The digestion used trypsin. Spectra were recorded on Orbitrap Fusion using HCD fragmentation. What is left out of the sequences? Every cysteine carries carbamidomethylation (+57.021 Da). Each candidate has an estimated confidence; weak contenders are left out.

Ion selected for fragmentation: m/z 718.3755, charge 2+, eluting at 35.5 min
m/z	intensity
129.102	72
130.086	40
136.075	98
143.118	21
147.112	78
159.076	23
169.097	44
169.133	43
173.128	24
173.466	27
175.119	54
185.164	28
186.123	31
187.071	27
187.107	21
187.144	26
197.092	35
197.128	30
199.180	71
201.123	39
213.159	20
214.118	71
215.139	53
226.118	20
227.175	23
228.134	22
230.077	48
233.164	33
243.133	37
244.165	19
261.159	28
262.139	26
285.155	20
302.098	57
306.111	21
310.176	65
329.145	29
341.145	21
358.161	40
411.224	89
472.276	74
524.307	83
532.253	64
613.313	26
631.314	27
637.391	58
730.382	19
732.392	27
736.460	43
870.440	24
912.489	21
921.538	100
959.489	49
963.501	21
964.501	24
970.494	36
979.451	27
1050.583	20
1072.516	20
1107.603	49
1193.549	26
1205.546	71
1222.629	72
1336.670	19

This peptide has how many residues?
The peptide is 13 residues long.

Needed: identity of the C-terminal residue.
Lysine (K)

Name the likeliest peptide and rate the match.
VNDGEGQVLLTYK (very high)

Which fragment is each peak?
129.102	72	y1-H2O+
130.086	40	y1-NH3+
136.075	98	immonium Y
143.118	21	?
147.112	78	y1+
159.076	23	?
169.097	44	?
169.133	43	?
173.128	24	?
173.466	27	?
175.119	54	?
185.164	28	?
186.123	31	a2+
187.071	27	?
187.107	21	?
187.144	26	?
197.092	35	b2-NH3+
197.128	30	?
199.180	71	?
201.123	39	?
213.159	20	?
214.118	71	b2+
215.139	53	?
226.118	20	?
227.175	23	?
228.134	22	?
230.077	48	?
233.164	33	?
243.133	37	?
244.165	19	?
261.159	28	?
262.139	26	?
285.155	20	int GQV
302.098	57	int DGE
306.111	21	?
310.176	65	y2+
329.145	29	b3+
341.145	21	?
358.161	40	?
411.224	89	y3+
472.276	74	?
524.307	83	y4+
532.253	64	?
613.313	26	?
631.314	27	?
637.391	58	y5+
730.382	19	?
732.392	27	?
736.460	43	y6+
870.440	24	?
912.489	21	?
921.538	100	y8+
959.489	49	?
963.501	21	?
964.501	24	?
970.494	36	?
979.451	27	?
1050.583	20	y9+
1072.516	20	?
1107.603	49	y10+
1193.549	26	?
1205.546	71	?
1222.629	72	y11+
1336.670	19	y12+